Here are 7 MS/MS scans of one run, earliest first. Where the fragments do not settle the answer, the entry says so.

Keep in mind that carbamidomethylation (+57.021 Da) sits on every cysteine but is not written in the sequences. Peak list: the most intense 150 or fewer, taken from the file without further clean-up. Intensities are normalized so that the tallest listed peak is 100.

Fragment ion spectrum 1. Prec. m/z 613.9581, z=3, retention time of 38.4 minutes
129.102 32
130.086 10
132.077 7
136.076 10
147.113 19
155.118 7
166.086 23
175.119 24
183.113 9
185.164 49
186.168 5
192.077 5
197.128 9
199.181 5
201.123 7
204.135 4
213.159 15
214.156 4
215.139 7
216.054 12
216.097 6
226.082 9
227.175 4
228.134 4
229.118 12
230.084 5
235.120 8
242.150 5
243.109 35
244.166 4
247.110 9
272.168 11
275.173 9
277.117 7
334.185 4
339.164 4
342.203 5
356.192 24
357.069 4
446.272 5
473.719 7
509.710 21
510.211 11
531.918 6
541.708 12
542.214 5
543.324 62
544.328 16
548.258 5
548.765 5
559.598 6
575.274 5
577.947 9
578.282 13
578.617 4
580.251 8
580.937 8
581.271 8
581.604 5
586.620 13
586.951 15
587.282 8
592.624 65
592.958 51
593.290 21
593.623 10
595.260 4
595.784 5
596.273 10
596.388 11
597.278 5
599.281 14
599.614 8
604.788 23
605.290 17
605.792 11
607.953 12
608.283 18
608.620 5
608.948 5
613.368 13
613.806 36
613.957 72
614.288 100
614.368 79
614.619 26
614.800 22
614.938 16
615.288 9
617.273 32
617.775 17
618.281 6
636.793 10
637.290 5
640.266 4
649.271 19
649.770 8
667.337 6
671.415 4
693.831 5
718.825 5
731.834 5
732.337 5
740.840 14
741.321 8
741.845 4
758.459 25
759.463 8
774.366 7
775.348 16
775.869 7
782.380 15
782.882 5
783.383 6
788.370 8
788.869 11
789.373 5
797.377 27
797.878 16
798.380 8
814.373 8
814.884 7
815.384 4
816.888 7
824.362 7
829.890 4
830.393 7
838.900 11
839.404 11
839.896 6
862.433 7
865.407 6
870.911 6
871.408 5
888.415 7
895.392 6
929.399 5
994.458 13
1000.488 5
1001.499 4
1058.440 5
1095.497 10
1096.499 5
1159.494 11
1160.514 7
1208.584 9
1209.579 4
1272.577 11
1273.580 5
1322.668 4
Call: VM[Oxidation]LGETNPADSKPGTIR, carrying a calcium ion in place of two protons (+37.947 Da) at an undetermined site (confidence 90%)
Neutral mass: 1838.852 Da
Assigned peaks:
ion	m/z
parent^3 M+1	614.288
parent^3	613.957
parent-CH4SO^3	592.624
y5	543.324
parent-CH4SO^3 M+1	592.958
y15^2	797.377
parent^3 M+2	614.619
y7	758.459
y1	175.119
parent-CH4SO^3 M+2	593.290
b12^2	649.271
parent-NH3^3	608.283
y15^2 M+1	797.878
y5 M+1	544.328
y14^2	740.840
parent-H2O^3	607.953
y16-CH4SO^2	838.900
y16-CH4SO^2 M+1	839.404
y5^2	272.168
y15-NH3^2	788.869
parent-CH4SO^3 M+3	593.623
b2-CH4SO	183.113
b2	247.110
b12^2 M+1	649.770
y7 M+1	759.463
y15-H2O^2	788.370
y16^3	580.937
y15^2 M+2	798.380
y16^3 M+1	581.271
b16-H2O^2	824.362
y16^2	870.911
y14-NH3^2	732.337
y4	446.272
y14-H2O^2	731.834
y15-NH3^2 M+1	789.373
y16^3 M+2	581.604
y16^2 M+1	871.408
parent-NH3^3 M+1	608.620
b12-H2O^2	640.266
y6	671.415

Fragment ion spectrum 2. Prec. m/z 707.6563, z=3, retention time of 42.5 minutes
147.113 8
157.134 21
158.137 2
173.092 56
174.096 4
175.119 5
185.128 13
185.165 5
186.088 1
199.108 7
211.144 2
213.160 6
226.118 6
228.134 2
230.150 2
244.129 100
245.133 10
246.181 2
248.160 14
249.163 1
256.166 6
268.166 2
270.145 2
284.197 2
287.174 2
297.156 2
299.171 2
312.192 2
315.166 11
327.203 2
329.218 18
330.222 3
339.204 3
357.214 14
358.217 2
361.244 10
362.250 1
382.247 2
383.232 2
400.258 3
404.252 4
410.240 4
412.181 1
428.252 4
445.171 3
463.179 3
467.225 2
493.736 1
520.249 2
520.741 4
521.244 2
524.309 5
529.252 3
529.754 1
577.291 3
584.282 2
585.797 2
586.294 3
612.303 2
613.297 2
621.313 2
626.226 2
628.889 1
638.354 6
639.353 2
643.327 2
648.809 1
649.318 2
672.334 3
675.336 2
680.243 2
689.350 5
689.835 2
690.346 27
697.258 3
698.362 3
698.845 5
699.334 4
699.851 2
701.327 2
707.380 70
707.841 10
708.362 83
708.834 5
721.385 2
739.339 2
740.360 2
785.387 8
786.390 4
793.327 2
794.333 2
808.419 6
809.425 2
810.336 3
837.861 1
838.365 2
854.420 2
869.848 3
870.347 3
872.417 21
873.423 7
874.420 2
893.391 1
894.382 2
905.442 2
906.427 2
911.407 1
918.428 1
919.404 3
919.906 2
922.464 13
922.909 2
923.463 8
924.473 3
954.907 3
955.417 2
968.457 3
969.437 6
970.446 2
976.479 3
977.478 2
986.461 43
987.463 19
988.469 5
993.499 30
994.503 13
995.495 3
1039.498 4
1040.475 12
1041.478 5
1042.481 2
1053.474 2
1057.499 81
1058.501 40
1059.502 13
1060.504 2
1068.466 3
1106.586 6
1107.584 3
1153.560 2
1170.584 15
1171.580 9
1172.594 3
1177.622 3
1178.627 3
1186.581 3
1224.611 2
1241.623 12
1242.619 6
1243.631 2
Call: not identified
Neutral mass: 2119.947 Da

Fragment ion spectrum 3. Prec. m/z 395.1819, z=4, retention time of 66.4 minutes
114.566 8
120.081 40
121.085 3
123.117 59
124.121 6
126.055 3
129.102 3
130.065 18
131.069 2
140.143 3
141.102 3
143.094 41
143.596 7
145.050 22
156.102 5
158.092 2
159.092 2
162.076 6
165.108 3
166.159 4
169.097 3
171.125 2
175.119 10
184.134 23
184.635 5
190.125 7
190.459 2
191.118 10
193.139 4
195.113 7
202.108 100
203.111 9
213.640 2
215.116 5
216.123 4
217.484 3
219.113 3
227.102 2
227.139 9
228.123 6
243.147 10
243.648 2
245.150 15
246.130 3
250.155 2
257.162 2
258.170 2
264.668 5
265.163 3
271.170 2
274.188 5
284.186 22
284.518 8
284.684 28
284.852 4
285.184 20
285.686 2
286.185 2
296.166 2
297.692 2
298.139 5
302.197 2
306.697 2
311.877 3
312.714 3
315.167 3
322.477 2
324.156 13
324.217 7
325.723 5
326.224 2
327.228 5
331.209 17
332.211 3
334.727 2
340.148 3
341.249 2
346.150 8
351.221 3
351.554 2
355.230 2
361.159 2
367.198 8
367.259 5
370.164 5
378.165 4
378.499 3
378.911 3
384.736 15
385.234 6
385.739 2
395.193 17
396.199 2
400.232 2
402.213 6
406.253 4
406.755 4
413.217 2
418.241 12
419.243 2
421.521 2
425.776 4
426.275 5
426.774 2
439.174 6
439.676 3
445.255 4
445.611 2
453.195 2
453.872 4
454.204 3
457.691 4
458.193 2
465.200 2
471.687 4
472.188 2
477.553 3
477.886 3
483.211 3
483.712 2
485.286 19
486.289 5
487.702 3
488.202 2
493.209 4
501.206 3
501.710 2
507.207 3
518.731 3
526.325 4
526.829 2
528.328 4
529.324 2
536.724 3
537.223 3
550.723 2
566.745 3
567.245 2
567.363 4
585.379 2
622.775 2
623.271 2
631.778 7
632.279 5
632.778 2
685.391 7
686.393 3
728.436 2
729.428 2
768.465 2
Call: FAPPEAPEPWSGVR with a calcium ion in place of two protons (+37.947 Da); the site is not settled (confidence 75%) or anything else (confidence 25%)
Neutral mass: 1576.698 Da
Assigned peaks:
ion	m/z
immonium F	120.081
y3	331.209
y4	418.241
a2	191.118
y1	175.119
y11^2	631.778
y2	274.188
y11^2 M+1	632.279
b2	219.113
y8^2	483.211
y9^2	518.731
immonium F M+1	121.085
y3 M+1	332.211
y4-H2O	400.232
y4 M+1	419.243
y8^2 M+1	483.712
b4	413.217
y11-NH3^2	623.271
immonium W	159.092
y1-NH3	158.092
y11-H2O^2	622.775
y2-NH3	257.162
y11^2 M+2	632.778

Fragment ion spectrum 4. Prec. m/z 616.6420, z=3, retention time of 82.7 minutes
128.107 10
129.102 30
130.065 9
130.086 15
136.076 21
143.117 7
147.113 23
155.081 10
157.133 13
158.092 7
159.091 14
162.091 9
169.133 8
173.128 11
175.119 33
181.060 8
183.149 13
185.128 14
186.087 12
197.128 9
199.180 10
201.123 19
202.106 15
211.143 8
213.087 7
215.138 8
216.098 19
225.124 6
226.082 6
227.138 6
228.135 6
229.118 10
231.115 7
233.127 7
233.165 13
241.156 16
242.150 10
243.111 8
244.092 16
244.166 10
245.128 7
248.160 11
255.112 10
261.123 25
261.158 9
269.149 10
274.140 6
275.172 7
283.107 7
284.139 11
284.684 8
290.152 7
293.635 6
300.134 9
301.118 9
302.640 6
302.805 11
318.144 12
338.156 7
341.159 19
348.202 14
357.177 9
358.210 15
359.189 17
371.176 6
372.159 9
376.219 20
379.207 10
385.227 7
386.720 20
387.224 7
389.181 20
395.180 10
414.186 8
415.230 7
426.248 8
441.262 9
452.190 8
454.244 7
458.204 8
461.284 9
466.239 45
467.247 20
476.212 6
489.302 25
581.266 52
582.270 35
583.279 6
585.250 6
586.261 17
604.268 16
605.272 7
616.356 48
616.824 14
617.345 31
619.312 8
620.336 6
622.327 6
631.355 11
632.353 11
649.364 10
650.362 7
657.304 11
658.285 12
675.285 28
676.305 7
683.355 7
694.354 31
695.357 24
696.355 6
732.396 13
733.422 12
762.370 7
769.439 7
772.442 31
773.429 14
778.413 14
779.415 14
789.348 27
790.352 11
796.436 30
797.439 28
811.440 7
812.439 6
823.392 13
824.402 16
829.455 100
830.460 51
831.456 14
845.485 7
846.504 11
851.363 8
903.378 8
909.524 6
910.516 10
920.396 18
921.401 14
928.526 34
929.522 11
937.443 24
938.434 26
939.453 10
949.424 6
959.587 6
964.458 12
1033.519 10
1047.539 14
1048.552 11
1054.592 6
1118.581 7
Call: [Acetyl]-QFASQANMVGPWIQTK (confidence 80%) or anything else (confidence 20%)
Neutral mass: 1846.904 Da
Assigned peaks:
ion	m/z
y7	829.455
y7 M+1	830.460
y8	928.526
y6	772.442
y1-H2O	129.102
b7	789.348
y4	489.302
y1	147.113
y3	376.219
y6^2	386.720
b3	389.181
internal GPW	341.159
b8	920.396
y3-NH3	359.189
b5-H2O	586.261
b5	604.268
y3-H2O	358.210
y1-NH3	130.086
immonium W	159.091
y7 M+2	831.456
b8 M+1	921.401
b2	318.144
b6-NH3	658.285
y8 M+1	929.522
y2	248.160
b6-H2O	657.304
b7 M+1	790.352
y8-H2O	910.516
b2-H2O	300.134
b3-NH3	372.159
b2-NH3	301.118
b4-H2O	458.204
b8-NH3	903.378
y7^2	415.230
y6^2 M+1	387.224
internal GPWI	454.244
y7-H2O	811.440
b5 M+1	605.272
a2	290.152
b3-H2O	371.176
b4	476.212
y7-H2O M+1	812.439

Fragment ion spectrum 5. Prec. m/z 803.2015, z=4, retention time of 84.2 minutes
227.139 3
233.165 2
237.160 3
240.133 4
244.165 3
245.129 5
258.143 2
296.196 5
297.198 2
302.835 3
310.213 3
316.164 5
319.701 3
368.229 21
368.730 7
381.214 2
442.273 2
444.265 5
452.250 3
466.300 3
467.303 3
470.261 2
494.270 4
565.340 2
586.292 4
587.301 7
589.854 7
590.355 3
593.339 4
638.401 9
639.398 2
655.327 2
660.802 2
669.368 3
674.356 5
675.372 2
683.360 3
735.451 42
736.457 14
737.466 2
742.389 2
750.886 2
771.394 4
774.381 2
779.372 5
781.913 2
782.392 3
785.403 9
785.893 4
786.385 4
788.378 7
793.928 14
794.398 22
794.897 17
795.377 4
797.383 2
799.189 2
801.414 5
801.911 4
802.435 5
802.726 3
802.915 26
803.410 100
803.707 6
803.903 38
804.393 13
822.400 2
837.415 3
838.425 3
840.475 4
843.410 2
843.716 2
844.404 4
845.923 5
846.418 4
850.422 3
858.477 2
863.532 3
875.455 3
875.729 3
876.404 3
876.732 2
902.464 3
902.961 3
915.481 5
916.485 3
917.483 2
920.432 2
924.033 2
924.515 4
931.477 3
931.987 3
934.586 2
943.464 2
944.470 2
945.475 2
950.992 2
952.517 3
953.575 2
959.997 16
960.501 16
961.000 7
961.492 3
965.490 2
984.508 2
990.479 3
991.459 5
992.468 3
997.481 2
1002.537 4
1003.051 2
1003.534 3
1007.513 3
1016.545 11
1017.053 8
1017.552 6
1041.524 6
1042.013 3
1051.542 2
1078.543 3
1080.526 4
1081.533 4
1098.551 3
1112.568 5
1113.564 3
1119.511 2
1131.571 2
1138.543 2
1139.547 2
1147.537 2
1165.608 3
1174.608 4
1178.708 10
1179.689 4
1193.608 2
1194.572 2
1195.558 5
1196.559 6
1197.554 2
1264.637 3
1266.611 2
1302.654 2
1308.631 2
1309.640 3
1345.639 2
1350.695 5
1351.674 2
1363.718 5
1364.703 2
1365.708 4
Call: GSLVHVK[Formyl]DTDIAVHTFLGIPFAKPPVGPLR (confidence 50%) or GSLVHVKDT[Formyl]DIAVHTFLGIPFAKPPVGPLR (confidence 35%)
Neutral mass: 3208.777 Da
Assigned peaks (top candidate):
ion	m/z
y7	735.451
y7^2	368.229
b18^2	959.997
b18^2 M+1	960.501
y7 M+1	736.457
b19^2	1016.545
y11	1178.708
y6	638.401
b19^2 M+1	1017.053
y11^2	589.854
b18^2 M+2	961.000
y7^2 M+1	368.730
b19^2 M+2	1017.552
b13	1363.718
internal PFA	316.164
b15^2	801.414
b3-H2O	240.133
b10	1080.526
b15^2 M+1	801.911
b6	593.339
b10 M+1	1081.533
b5	494.270
b12	1264.637
b17^2	931.477
y8	863.532
y11^2 M+1	590.355
b22-NH3^2	1165.608
y6^2	319.701
y17^2	924.033
b14-NH3^2	742.389
y7 M+2	737.466
b9	965.490
b18-H2O^2	950.992
y4	442.273
b11	1193.608
y9	934.586
b3	258.143
a6	565.340
b14^2	750.886

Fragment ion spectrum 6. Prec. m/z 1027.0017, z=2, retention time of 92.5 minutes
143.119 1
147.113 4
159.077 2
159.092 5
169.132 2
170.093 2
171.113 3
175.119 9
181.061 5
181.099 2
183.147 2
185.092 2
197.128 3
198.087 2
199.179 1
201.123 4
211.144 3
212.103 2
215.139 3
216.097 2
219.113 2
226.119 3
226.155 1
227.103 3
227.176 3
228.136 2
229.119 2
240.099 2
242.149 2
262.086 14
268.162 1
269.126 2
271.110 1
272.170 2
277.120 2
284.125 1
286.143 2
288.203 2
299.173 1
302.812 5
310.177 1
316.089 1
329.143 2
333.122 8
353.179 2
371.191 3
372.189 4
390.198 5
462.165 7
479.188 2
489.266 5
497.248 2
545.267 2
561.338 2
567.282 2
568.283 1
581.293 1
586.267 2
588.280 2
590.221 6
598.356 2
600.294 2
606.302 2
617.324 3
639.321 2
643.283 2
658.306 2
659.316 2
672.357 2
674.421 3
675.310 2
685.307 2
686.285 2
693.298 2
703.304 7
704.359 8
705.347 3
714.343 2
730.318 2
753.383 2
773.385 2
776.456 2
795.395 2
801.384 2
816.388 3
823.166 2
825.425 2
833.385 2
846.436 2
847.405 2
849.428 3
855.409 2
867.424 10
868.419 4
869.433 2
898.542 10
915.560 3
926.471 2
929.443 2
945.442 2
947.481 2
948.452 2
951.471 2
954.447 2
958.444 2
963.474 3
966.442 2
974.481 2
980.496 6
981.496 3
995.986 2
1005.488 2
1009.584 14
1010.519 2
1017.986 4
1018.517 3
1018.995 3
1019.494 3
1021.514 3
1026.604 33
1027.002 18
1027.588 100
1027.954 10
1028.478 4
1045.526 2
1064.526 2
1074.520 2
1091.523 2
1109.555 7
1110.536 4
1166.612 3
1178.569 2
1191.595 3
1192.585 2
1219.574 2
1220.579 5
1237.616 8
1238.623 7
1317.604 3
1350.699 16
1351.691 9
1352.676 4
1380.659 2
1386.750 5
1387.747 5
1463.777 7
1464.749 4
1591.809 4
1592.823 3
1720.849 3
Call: NM[Oxidation]AEQIIQEIYSQVQS[Formyl]K (confidence 90%)
Formula: C87H141N23O32S; Bonds covered: 14 of 16; Neutral mass: 2051.989 Da
Assigned peaks:
ion	m/z
parent^2	1027.002
y11	1350.699
b2	262.086
y7	867.424
y11 M+1	1351.691
b3	333.122
y10	1237.616
y6	704.359
b4	462.165
y10 M+1	1238.623
b6	703.304
y12	1463.777
y9	1109.555
b5	590.221
y8	980.496
y4	489.266
y3	390.198
y10-NH3	1220.579
y7 M+1	868.419
y13	1591.809
y1	147.113
y3-H2O	372.189
parent-H2O^2	1017.986
b7	816.388
y13 M+1	1592.823
y8-NH3	963.474
y14	1720.849
internal II	227.176
internal EQI	371.191
y8 M+1	981.496
y5	617.324
b6-NH3	686.285
y10-H2O	1219.574
internal AEQ	329.143
a6	675.310
y9-H2O	1091.523
internal SQ	216.097
internal QV	228.136
y5-NH3	600.294
internal EQI-H2O	353.179
b3-CH4SO	269.126
internal QI	242.149
b2-CH4SO	198.087
b6-H2O	685.307
internal II-CO	199.179

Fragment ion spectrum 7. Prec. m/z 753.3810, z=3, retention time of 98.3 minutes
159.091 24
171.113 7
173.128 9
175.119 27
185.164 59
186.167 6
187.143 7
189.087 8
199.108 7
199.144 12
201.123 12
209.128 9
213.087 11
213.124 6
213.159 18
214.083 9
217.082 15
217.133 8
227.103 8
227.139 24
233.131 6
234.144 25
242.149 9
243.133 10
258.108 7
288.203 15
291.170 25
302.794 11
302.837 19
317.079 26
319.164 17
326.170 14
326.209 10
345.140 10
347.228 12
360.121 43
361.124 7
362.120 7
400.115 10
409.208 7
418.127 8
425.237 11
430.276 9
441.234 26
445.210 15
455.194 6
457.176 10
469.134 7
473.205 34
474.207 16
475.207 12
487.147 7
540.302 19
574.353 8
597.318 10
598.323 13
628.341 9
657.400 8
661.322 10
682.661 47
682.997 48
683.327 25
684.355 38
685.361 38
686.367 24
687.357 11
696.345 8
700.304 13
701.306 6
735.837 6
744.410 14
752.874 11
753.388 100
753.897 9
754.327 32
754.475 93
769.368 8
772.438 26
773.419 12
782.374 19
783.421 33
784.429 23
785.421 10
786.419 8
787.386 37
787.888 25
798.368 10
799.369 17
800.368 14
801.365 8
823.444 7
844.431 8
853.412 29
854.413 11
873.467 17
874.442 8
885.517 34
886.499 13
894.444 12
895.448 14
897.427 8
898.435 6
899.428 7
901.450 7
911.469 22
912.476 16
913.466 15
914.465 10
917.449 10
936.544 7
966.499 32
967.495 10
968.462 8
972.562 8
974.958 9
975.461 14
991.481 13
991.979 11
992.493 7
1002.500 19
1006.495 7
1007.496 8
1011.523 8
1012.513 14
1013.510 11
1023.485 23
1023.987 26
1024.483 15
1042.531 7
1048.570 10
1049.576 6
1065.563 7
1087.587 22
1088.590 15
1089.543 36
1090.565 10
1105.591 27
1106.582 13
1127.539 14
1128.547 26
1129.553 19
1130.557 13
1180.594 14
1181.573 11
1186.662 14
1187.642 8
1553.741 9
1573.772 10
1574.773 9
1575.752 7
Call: LVPDM[Oxidation]IPEVVSEQVSSYLSK + a sodium ion in place of a proton (+21.982 Da) (site open) (confidence 85%) or anything else (confidence 15%)
Neutral mass: 2257.121 Da
Assigned peaks:
ion	m/z
a2	185.164
y18^3 M+1	682.997
y18^3	682.661
internal PDM[Oxidation]	360.121
b6	685.361
y6	684.355
y14^2	787.386
internal PDM[Oxidation]I	473.205
y7	783.421
y18^2 M+1	1023.987
y18^3 M+2	683.327
y2	234.144
y14^2 M+1	787.888
b6 M+1	686.367
y7 M+1	784.429
y18^2	1023.485
b2	213.159
internal PDM[Oxidation]I M+1	474.207
y18^2 M+2	1024.483
y17^2 M+1	975.461
y18-CH4SO^2	991.481
y8-NH3	894.444
y3	347.228
y18-CH4SO^2 M+1	991.979
b4	425.237
y14	1573.772
internal SEQ	345.140
y5	597.318
y16^2	917.449
y14 M+1	1574.773
y17^2	974.958
internal PDM[Oxidation] M+1	361.124
a2 M+1	186.167

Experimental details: The analysed material came from Mus musculus. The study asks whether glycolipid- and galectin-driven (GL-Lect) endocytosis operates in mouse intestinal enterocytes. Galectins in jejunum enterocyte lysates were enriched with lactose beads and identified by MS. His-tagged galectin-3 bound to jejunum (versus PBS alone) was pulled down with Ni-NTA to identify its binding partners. Sample conditions: strain: C57BL/6; material: jejunum enterocytes. Proteolytic enzyme: trypsin. Fragmentation method: HCD.